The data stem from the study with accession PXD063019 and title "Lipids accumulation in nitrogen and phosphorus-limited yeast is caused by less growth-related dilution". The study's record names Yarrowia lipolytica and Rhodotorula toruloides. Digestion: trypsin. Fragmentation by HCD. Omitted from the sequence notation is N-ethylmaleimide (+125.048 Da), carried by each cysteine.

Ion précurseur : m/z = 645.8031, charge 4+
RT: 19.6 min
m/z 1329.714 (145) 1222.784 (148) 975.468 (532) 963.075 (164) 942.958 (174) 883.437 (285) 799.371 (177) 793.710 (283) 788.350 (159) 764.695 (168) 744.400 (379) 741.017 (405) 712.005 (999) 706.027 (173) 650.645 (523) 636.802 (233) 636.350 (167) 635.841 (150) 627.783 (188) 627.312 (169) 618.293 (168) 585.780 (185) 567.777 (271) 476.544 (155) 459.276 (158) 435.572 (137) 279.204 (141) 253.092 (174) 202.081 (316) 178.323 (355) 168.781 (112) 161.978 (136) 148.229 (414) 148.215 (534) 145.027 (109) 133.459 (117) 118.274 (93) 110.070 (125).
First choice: NSSASPSPSPAHSPAADSTSPTNERK
Conf.: 0.90
Competing matches: -
Formula: C104H166N34O43 | Monoisotopic mass: 2579.1848 Da
Fragment ions: 744.400 (y6), 567.777 (y10^2), 799.371 (y15^2), 883.437 (y17^2), 618.293 (y18^3), 975.468 (y19^2), 650.645 (y19^3), 712.005 (y21^3), 741.017 (y22^3), 764.695 (y23^3), 793.710 (y24^3), 202.081 (b2), 110.070 (immonium H)